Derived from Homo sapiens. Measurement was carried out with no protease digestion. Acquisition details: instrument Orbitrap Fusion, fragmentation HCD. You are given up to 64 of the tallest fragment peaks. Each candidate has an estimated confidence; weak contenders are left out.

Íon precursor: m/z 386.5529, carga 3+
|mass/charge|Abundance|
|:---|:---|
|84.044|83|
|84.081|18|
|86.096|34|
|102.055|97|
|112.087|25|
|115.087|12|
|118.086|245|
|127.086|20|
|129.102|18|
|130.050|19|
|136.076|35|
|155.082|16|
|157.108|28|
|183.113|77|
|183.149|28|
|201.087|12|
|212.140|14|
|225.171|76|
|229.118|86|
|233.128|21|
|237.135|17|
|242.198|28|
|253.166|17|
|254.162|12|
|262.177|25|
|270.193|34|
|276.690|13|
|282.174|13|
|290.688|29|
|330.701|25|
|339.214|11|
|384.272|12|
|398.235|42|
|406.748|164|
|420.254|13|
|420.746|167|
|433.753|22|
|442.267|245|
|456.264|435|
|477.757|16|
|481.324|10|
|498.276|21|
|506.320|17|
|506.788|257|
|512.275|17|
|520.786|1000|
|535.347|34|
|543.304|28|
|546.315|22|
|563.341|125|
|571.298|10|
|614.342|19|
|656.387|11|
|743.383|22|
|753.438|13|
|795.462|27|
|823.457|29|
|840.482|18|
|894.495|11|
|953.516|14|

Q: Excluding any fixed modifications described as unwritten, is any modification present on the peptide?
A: No reportable modification.

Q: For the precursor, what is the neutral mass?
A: 1156.637 Da [(m/z − 1.00728) × 3].

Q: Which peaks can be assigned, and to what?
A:
118.086  y1 +V
270.193  b2 +RI
262.177  b4^2 +PR
290.688  b5^2 +G
339.214  b6^2 +P
840.482  b7 +Y
420.746  b7^2
456.264  b8^2 +A
520.786  b9^2 +E
229.118  y2-18
253.166  b2-17
127.086  b2-17^2
506.320  b4-17
563.341  b5-17
282.174  b5-17^2
330.701  b6-17^2
823.457  b7-17
894.495  b8-17
512.275  b9-17^2
242.198  a2
155.082  GP internal
201.087  AE internal
254.162  PR internal
571.298  PRGPY internal
84.044  immonium E-18
86.096  immonium L/I
102.055  immonium E
112.087  immonium R-17
136.076  immonium Y

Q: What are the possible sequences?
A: RIPRGPYAEV
Confidence: 0.99